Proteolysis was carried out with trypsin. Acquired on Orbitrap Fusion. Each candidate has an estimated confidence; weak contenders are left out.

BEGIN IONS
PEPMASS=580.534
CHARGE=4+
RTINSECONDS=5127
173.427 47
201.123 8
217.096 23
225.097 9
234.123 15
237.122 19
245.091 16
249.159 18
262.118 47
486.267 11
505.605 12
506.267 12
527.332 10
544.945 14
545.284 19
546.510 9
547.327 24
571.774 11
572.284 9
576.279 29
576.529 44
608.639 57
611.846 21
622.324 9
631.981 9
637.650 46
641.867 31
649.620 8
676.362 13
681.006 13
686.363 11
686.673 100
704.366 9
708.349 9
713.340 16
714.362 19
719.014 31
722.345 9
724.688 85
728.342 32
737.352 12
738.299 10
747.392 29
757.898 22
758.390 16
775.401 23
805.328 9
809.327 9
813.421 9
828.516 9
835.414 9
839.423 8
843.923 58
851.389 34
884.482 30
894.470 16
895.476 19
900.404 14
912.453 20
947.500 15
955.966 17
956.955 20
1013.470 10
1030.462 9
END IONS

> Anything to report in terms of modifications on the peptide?
None to report.

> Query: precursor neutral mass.
2318.107 Da, obtained as 4 × (m/z − 1.00728).

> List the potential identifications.
FNFSHGDYEEHQGRLELLK
How sure: confident, 99%

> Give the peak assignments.
225.10,internal SH
234.12,a2
245.09,b2-NH3
262.12,b2
505.61,y12+++
547.33,y9++
576.28,p-NH3++++
576.53,p-NH3++++ 13C
608.64,y15+++
611.85,y10++
637.65,y16+++
649.62,b16+++
676.36,y11++
686.67,y17+++
724.69,y18+++
757.90,y12++
805.33,b7
828.52,y7
835.41,y14-NH3++
843.92,y14++
900.40,b15-H2O++
912.45,y15++
955.97,y16++
1030.46,b17++

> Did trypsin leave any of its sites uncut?
Yes, 1; the enzyme did not cut after R14.

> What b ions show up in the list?
b2, b7, b16 and b17.